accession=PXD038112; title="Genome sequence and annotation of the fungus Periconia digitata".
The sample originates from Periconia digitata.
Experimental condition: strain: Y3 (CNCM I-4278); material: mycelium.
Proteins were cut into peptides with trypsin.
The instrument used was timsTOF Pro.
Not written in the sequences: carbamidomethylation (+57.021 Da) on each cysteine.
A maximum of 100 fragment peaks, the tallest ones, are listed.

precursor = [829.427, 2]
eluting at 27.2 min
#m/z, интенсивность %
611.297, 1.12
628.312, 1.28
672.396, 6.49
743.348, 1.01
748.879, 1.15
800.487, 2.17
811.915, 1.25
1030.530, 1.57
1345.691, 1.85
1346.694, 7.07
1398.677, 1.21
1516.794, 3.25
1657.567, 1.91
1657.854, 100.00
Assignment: AAGISLDDDKPLSDIK
Conf.: 0.90
Could also be: n/a
Mods: none
Share of listed intensity explained: 11%
Order not fixed by the main ion series: A1-I4, S5-D7, P11-D14, I15-K16
Fragment assignments:
672.396	y6+
743.348	b8+
800.487	y7+
1030.530	y9+
1345.691	y12+
1398.677	b14+